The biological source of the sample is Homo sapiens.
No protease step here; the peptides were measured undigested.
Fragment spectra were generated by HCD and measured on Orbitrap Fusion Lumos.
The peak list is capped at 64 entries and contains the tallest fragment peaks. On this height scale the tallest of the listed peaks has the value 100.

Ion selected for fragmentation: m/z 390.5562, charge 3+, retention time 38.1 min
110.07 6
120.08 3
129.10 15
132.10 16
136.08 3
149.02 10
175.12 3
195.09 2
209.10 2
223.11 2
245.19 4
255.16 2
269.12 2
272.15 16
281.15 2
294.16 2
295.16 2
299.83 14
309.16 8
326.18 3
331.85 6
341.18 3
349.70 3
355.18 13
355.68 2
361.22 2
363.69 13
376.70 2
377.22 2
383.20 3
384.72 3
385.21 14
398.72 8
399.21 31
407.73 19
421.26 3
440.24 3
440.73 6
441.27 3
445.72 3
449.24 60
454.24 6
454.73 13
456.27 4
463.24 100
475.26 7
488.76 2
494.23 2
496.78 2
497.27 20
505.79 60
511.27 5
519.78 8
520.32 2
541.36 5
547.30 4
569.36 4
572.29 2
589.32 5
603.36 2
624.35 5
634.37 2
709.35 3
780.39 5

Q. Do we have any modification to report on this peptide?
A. The answer is no.

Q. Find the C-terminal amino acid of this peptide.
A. L/I, leucine or isoleucine.

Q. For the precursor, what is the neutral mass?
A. From (m/z − 1.00728) × 3 we get 1168.647 Da.

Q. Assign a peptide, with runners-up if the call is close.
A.
1. ERFRHAQLL, probability 99%

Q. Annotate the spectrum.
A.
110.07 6 H immonium
120.08 3 F immonium
129.10 15 none
132.10 16 y1
136.08 3 none
149.02 10 none
175.12 3 none
195.09 2 none
209.10 2 internal-HA
223.11 2 none
245.19 4 y2
255.16 2 none
269.12 2 b2-NH3
272.15 16 none
281.15 2 none
294.16 2 none
295.16 2 b4++
299.83 14 none
309.16 8 none
326.18 3 none
331.85 6 none
341.18 3 none
349.70 3 none
355.18 13 b5-NH3++
355.68 2 none
361.22 2 none
363.69 13 b5++
376.70 2 none
377.22 2 none
383.20 3 none
384.72 3 none
385.21 14 none
398.72 8 none
399.21 31 b6++
407.73 19 none
421.26 3 none
440.24 3 none
440.73 6 none
441.27 3 none
445.72 3 none
449.24 60 none
454.24 6 b7-H2O++
454.73 13 b7-NH3++
456.27 4 none
463.24 100 b7++
475.26 7 none
488.76 2 none
494.23 2 none
496.78 2 none
497.27 20 none
505.79 60 none
511.27 5 b8-NH3++
519.78 8 b8++
520.32 2 none
541.36 5 none
547.30 4 none
569.36 4 none
572.29 2 b4-NH3
589.32 5 b4
603.36 2 none
624.35 5 none
634.37 2 none
709.35 3 b5-NH3
780.39 5 b6-NH3